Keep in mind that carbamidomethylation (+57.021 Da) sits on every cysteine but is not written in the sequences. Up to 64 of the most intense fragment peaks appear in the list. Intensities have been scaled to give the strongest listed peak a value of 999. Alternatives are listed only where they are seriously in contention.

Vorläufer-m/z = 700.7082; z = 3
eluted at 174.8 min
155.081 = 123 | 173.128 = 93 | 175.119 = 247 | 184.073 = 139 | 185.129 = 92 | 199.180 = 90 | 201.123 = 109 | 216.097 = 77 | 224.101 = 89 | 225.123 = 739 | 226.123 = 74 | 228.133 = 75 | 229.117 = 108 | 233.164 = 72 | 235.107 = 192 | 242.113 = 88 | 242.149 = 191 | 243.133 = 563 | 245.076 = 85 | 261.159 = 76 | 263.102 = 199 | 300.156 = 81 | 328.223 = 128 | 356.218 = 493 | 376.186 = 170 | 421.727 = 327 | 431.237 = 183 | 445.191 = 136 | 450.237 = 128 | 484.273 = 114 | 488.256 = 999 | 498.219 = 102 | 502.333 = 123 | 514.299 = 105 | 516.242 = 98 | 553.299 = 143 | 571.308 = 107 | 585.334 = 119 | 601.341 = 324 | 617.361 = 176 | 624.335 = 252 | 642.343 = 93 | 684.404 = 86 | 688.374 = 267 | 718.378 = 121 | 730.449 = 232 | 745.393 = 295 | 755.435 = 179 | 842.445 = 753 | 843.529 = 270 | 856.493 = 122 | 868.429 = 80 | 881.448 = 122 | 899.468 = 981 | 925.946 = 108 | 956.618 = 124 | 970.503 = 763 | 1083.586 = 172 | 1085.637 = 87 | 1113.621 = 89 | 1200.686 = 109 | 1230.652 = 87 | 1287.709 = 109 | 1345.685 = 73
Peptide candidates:
1. [+42.0106]-SLLQSALDFLAGPGSLGGAAGR (99%)
Molecular formula: C92H150N26O30
Precursor mass error: +0.8 ppm
Share of listed intensity explained: 79%
Cleavages seen: 17 of 21
From protein: Cyclin-G-associated kinase (Gak, Q99KY4)
Protein's organism: Mus musculus
Residues the ladder does not order: S1-L2, G18-G21
Ion assignments: 488.256 = y6, 899.468 = y11, 970.503 = y12, 842.445 = y10, 225.123 = b2-H2O, 243.133 = b2, 356.218 = b3, 421.727 = y10++, 601.341 = y7, 745.393 = y9, 688.374 = y8, 624.335 = b6-H2O, 175.119 = y1, 263.102 = internal-DF, 235.107 = internal-DF-CO, 242.149 = internal-LQ, 431.237 = y5, 755.435 = b7, 1083.586 = y13, 376.186 = internal-LDF, 553.299 = b5-H2O, 450.237 = y11++, 328.223 = a3, 155.081 = internal-GP, 881.448 = y11-H2O, 484.273 = b4, 201.123 = internal-SL, 229.117 = internal-LD, 571.308 = b5, 642.343 = b6, 173.128 = internal-SL-CO, 185.129 = internal-AL, 224.101 = internal-PGS-H2O, 242.113 = internal-PGS, 1230.652 = y14, 300.156 = internal-ALD, 216.097 = internal-QS, 261.159 = internal-FL, 228.133 = internal-LGG, 1345.685 = y15, 233.164 = internal-FL-CO

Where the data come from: Material from Mus musculus was analysed. The sample: genotype: wild type. The peptides come from proteins digested with trypsin. Mass spectrometer: Q Exactive Plus. Fragmentation method: HCD.